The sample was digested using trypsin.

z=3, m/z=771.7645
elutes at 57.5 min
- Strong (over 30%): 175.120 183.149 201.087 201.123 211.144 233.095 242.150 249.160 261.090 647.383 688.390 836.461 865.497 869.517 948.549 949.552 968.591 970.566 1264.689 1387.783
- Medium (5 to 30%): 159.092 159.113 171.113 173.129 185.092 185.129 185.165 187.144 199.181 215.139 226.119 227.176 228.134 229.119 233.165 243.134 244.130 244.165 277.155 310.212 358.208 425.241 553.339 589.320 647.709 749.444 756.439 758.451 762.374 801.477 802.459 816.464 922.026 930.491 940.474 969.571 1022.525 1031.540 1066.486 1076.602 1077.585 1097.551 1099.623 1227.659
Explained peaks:
589.320 y5
688.390 y6 +V
801.477 y7 +I
948.549 y8 +F
1076.602 y9 +Q
1387.783 y12 +PTI
758.451 y13²⁺ +K
865.497 y15²⁺ +VD
922.026 y16²⁺ +I
970.566 y17²⁺ +P
261.090 b2 +EM
749.444 y13-H2O²⁺
233.095 a2
310.212 internal PIV
425.241 internal PIVD
553.339 internal PIVDK
Candidates:
#1 EMLPIVDKPTIQFIVEEALK (99%)
Formula: C107H177N23O31S
Cleavages seen: 11 of 19
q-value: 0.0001
Precursor neutral mass: 2312.272 Da